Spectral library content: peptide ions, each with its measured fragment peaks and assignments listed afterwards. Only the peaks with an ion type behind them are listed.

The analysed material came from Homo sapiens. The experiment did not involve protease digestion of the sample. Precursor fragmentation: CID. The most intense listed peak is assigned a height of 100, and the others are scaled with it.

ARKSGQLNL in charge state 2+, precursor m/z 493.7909
(211.119, 15%) b2-NH3|(228.134, 13%) y2-H2O|(228.146, 11%) b2|
(229.118, 14%) y2-NH3|(246.145, 17%) y2|(356.241, 15%) b3|
(359.229, 5%) y3|(362.217, 11%) b7-H2O²⁺|(362.709, 25%) b7-NH3²⁺|
(371.222, 44%) b7²⁺|(419.238, 7%) b8-H2O²⁺|(419.730, 39%) b8-NH3²⁺|
(428.244, 56%) b8²⁺|(443.274, 5%) b4|(628.354, 45%) b6|
(713.443, 14%) a7|(724.412, 7%) b7-NH3|(741.438, 100%) b7|
(759.432, 11%) y7|(838.456, 11%) b8-NH3
Certainty: 0.99

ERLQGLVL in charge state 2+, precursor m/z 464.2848
(132.102, 3%) y1|(231.170, 37%) y2|(270.181, 3%) int GLV|
(286.150, 3%) b2|(340.198, 4%) b6-H2O²⁺|(349.203, 5%) b6²⁺|
(389.732, 26%) b7-H2O²⁺|(390.225, 25%) b7-NH3²⁺|(398.737, 100%) b7²⁺|
(401.276, 8%) y4|(509.284, 3%) b4-H2O|(527.293, 16%) b4|
(529.337, 2%) y5|(642.418, 3%) y6|(679.389, 24%) b6-H2O|
(697.399, 59%) b6|(778.457, 33%) b7-H2O|(796.468, 77%) b7
Certainty: 0.99

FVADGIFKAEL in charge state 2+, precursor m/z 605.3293
(201.087, 5%) int AE|(219.149, 28%) a2|(243.134, 10%) y2-H2O|
(247.144, 26%) b2|(276.171, 7%) int FK|(318.181, 10%) b3|
(433.209, 17%) b4|(460.277, 17%) y4|(476.251, 10%) int FKAE|
(530.776, 6%) b10-H2O²⁺|(539.783, 66%) b10²⁺|(585.301, 9%) b6-H2O|
(589.335, 8%) y5-H2O|(720.433, 9%) y6|(750.383, 16%) b7|
(777.451, 33%) y7|(878.478, 19%) b8|(892.478, 27%) y8|
(931.497, 6%) b9-H2O|(945.505, 10%) y9-H2O|(949.516, 30%) b9|
(963.515, 100%) y9|(1078.563, 47%) b10
Certainty: 0.99

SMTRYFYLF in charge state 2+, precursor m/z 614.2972
(249.160, 6%) int YL-CO|(277.155, 11%) int YL|(279.170, 24%) y2|
(283.144, 5%) int YF-CO|(311.139, 6%) int YF|(442.234, 16%) y3|
(466.209, 9%) b7-H2O²⁺|(475.215, 10%) b7²⁺|(476.229, 7%) b4|
(522.752, 62%) b8-H2O²⁺|(531.758, 92%) b8²⁺|(589.304, 4%) y4|
(605.295, 3%) precursor-H2O²⁺|(639.292, 7%) b5|(768.350, 3%) b6-H2O|
(786.360, 51%) b6|(949.424, 85%) b7|(1009.515, 13%) y7|
(1062.510, 100%) b8
Certainty: 0.99